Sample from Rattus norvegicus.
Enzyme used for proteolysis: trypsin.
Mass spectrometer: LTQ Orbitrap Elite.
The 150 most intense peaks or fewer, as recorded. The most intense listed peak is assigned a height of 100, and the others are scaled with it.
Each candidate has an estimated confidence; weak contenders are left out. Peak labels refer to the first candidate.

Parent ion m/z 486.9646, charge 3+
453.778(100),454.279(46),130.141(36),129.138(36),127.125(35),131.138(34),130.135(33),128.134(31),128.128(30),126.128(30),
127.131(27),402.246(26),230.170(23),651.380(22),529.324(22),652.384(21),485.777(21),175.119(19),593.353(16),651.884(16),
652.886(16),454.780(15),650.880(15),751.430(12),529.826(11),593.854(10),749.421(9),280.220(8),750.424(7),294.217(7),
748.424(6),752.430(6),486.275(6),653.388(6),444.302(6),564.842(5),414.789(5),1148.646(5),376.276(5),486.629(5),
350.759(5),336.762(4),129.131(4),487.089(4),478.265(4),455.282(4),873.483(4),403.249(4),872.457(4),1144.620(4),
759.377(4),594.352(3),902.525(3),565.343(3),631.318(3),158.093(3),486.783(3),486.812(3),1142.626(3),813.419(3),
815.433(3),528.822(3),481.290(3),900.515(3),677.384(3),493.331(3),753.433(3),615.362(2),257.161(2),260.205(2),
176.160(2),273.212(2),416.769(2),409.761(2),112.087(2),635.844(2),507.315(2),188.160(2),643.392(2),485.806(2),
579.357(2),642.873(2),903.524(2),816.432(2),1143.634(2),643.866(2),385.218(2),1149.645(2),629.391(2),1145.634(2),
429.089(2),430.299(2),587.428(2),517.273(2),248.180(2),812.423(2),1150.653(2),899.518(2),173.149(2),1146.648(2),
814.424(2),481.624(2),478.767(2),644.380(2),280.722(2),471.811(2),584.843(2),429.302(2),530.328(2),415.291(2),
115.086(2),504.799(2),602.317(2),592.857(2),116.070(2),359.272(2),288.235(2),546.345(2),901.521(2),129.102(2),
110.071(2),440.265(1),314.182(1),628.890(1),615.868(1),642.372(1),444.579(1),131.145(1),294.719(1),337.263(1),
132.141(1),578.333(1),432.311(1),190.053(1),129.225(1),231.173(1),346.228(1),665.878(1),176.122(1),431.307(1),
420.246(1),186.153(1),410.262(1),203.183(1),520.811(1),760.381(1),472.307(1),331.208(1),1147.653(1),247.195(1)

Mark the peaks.
112.087 is imm(R-NH3), 126.128 is tag reporter, 127.125 is tag reporter, 127.131 is tag reporter, 128.128 is tag reporter, 128.134 is tag reporter, 129.131 is tag reporter, 129.138 is tag reporter, 130.135 is tag reporter, 130.141 is tag reporter, 131.138 is tag reporter, 131.145 is tag reporter, 132.141 is tag reporter isotope, 158.093 is y1-NH3, 175.119 is y1, 176.122 is y1 isotope, 230.170 is cleaved tag, 231.173 is cleaved tag isotope, 257.161 is y2-NH3, 294.217 is b1++, 294.719 is b1++ isotope, 314.182 is y3-NH3, 331.208 is y3, 350.759 is b2++, 385.218 is y4-NH3, 402.246 is y4, 403.249 is y4 isotope, 414.789 is b3++, 415.291 is b3++ isotope, 471.811 is b4++, 481.290 is prec-NH3+++, 481.624 is prec-NH3+++ isotope, 517.273 is y5, 520.811 is b5-NH3++, 529.324 is b5++, 529.826 is b5++ isotope, 530.328 is b5++ 2nd isotope, 564.842 is b6++, 565.343 is b6++ isotope, 584.843 is b7-NH3++, 587.428 is b1, 593.353 is b7++, 593.854 is b7++ isotope, 594.352 is b7++ 2nd isotope, 631.318 is y6, 759.377 is y7, 760.381 is y7 isotope, 872.457 is y8

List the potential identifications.
[TMT6plex]-K[TMT6plex]IQNDAGVR
Reliability: almost certain
Lower-ranked matches: n/a

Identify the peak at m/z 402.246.
Identity of m/z 402.246: y4 - the last 4 residues (AGVR), charge 1+.

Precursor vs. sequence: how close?
The calculated value is m/z 486.9646, and the resulting error is 0.0 ppm.

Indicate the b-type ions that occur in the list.
b1, b2, b3, b4, b5, b6 and b7.